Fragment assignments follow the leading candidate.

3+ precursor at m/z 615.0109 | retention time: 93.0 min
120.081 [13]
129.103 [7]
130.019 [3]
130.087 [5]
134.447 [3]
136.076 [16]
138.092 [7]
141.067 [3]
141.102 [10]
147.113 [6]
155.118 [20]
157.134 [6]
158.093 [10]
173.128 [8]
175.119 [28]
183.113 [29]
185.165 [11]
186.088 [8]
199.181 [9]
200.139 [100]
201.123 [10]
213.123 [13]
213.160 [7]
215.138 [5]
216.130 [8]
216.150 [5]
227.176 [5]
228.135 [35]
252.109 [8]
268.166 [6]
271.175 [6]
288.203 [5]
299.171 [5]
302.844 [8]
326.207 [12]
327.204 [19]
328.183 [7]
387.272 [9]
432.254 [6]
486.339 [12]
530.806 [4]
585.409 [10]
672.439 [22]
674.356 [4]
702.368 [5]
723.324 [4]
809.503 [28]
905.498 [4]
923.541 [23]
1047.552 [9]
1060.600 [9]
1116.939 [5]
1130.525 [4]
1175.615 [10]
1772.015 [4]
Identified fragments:
mz,ion
175.12,y1
288.20,y2
387.27,y3
486.34,y4
585.41,y5
672.44,y6
809.50,y7
923.54,y8
1060.60,y9
530.81,y9++
1175.62,y10
702.37,y12++
228.14,b2
327.20,b3
158.09,y1-NH3
271.18,y2-NH3
200.14,a2
185.17,int LV-CO
213.16,int LV
252.11,int HN
Likeliest peptide: NLVLDIDHNHSVVVIR, probability 0.99
PTMs: none | Molecular formula: C81H135N25O24 | Bond coverage: 13 of 15 | Protein: Arginine repressor (argR, B4F2A0) | Protein positions: 84-99 | Species: Proteus mirabilis | Observed mass: 1842.011 Da | Stretches of unproven order: N1-L2, D5-I6

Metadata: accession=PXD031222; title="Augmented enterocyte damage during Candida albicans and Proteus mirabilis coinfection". Species in the dataset: Candida albicans and Proteus mirabilis HI4320. Recorded for this sample: strain: HI4320; medium: KBM cell culture medium; treatment: none (unconditioned medium); time: 5 h. Enzyme: trypsin. The instrument used was Q Exactive HF.